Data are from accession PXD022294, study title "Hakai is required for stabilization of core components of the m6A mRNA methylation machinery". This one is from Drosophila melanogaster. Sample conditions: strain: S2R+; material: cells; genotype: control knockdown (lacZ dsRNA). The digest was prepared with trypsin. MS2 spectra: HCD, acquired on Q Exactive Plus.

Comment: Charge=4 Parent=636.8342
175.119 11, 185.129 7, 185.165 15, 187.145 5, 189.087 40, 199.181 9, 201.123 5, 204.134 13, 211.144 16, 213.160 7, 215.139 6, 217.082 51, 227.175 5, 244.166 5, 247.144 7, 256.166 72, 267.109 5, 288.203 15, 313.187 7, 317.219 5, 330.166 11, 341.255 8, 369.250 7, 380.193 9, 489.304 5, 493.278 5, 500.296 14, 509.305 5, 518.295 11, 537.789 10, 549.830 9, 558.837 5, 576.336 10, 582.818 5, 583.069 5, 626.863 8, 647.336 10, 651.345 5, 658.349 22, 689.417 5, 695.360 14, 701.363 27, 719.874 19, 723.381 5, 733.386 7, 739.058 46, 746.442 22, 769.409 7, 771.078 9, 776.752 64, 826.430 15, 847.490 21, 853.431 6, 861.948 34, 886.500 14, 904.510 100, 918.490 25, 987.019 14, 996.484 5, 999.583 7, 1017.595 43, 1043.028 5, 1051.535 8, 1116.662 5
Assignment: SEIIEHLANVHRLEQQETELR
Chance of being right: 99%
Molecular formula: C108H178N34O37 | Monoisotopic mass: 2543.3092 Da | Precursor mass error: -0.6 ppm | Source protein: non-specific serine/threonine protein kinase (sti, M9PI41) | Residues: 972-992 | Neutral mass: 2543.308 Da
Assigned peaks: 175.12 y1; 185.13 internal LA; 189.09 a2; 199.18 internal II-CO; 217.08 b2; 227.18 internal II; 267.11 internal EH; 288.20 y2; 330.17 b3; 380.19 internal IEH; 493.28 internal IIEH; 518.30 y4; 582.82 y19++++; 583.07 y19++++ M+1; 647.34 y5; 651.35 y10++; 658.35 y16+++; 701.36 y17+++; 719.87 y11++; 739.06 y18+++; 769.41 y12++; 776.75 y19+++; 826.43 y13++; 853.43 y14-NH3++; 861.95 y14++; 918.49 y15++; 987.02 y16++; 1043.03 y17-NH3++; 1051.54 y17++
Probably mixed in: GVVIGTGLSTAIGK/2 at m/z 636.88, with 204.13 y2; 256.17 b3; 317.22 y3; 369.25 b4; 489.30 y5; 576.34 y6; 689.42 y7; 746.44 y8; 847.49 y9; 904.51 y10; 1017.60 y11; 1116.66 y12